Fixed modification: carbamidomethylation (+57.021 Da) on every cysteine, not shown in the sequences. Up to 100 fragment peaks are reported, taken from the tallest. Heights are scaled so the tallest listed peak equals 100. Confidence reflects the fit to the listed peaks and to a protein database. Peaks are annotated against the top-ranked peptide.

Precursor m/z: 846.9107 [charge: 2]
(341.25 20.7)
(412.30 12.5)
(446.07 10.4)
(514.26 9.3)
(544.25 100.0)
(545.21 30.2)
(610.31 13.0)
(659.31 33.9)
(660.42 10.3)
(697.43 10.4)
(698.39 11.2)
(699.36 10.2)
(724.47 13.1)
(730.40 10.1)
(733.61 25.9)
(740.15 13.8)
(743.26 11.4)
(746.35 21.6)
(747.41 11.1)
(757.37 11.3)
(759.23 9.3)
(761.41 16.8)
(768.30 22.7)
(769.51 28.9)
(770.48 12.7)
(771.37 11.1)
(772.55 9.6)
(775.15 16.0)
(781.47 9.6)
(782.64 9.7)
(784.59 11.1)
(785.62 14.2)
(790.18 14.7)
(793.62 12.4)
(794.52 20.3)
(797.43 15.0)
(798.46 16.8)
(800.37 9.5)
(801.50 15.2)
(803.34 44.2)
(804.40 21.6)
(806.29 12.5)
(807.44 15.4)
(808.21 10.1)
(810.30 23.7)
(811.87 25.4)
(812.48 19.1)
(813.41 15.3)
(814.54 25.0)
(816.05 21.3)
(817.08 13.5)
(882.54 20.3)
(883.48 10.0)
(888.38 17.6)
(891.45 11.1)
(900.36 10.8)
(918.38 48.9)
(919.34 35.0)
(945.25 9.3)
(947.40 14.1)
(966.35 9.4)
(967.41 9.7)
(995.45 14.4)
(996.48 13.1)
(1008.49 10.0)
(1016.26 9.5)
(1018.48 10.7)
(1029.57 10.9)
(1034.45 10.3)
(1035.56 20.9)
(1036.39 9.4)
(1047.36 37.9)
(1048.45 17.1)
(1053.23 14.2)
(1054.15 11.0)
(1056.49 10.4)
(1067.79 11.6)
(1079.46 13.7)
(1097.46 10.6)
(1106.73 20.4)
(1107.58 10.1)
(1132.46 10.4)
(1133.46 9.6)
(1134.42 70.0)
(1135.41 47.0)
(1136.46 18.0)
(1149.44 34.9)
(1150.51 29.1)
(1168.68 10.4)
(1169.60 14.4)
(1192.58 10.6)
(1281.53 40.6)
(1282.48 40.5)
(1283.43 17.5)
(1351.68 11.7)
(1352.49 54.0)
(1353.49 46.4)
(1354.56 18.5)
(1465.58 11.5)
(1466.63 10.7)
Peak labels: 544.25: y4, 659.31: y5 +D, 746.35: y6 +S, 803.34: y7 +G, 918.38: y8 +D, 1047.36: y9 +E, 1134.42: y10 +S, 1281.53: y11 +F, 1352.49: y12 +A, 1465.58: y13 +I, 341.25: b3 +NLI, 412.30: b4 +A, 947.40: b9, 1034.45: b10 +S, 1149.44: b11 +D, 900.36: y8-H2O, 757.37: b7-H2O, 1132.46: b11-NH3, 545.21: y4 M+1, 660.42: y5 M+1, 747.41: y6 M+1, 804.40: y7 M+1, 919.34: y8 M+1, 1048.45: y9 M+1, 1135.41: y10 M+1, 1150.51: b11 M+1, 1282.48: y11 M+1, 1353.49: y12 M+1, 1466.63: y13 M+1
Ranking: {"NLIAFSEDGSDPYVR[Label:13C(6)15N(4)]": "near certain"}
Monoisotopic mass: 1691.8030 Da | Precursor error: +2.3 ppm | Intensity explained: 47% | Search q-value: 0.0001 | Protein: Extended synaptotagmin-2 (ESYT2, A0FGR8)

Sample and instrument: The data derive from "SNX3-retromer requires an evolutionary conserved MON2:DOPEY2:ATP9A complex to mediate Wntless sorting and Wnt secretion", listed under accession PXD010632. organism=Homo sapiens. Sample conditions: strain: RPE-1; material: cell lysate; extract: GFP nanotrap immunoprecipitation; silac channels: GFP (light), GFP-SNX3 (medium), GFP-SNX12 (heavy). The sample was digested using trypsin. Acquired on LTQ Orbitrap Velos with CID. Low-resolution MS/MS; allow 0.5 m/z on fragment masses.